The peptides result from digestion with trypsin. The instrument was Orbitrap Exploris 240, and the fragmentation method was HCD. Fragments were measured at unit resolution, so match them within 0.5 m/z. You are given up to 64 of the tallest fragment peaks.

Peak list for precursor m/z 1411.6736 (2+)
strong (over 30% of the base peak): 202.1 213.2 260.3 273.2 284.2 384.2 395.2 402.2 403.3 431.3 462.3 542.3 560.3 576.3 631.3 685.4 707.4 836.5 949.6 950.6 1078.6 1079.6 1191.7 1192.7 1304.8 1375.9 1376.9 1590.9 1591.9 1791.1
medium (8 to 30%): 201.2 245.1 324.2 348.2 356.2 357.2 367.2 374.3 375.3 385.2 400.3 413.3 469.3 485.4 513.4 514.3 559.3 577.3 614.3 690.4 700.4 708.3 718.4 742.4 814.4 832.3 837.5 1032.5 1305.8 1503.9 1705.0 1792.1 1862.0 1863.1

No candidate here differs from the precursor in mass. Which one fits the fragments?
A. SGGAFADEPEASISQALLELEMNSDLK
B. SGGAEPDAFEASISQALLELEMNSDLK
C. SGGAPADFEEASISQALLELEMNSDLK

Select B (SGGAEPDAFEASISQALLELEMNSDLK). For the b and y ions, the match counts are 19 for A, 22 for B and 19 for C.

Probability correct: 99%
Interpreted peaks: [(260.3, "y2"), (375.3, "y3"), (462.3, "y4"), (576.3, "y5"), (707.4, "y6"), (836.5, "y7"), (949.6, "y8"), (1078.6, "y9"), (1191.7, "y10"), (1304.8, "y11"), (1375.9, "y12"), (1503.9, "y13"), (1590.9, "y14"), (1791.1, "y16"), (1862.0, "y17"), (202.1, "b3"), (273.2, "b4"), (402.2, "b5"), (614.3, "b7"), (685.4, "b8"), (832.3, "b9"), (1032.5, "b11"), (559.3, "y5-NH3"), (690.4, "y6-NH3"), (384.2, "b5-H2O"), (814.4, "b9-H2O"), (245.1, "a4"), (374.3, "a5"), (577.3, "y5 isotope"), (708.3, "y6 isotope"), (837.5, "y7 isotope"), (950.6, "y8 isotope"), (1079.6, "y9 isotope"), (1192.7, "y10 isotope"), (1305.8, "y11 isotope"), (1376.9, "y12 isotope"), (1591.9, "y14 isotope"), (1792.1, "y16 isotope"), (1863.1, "y17 isotope")]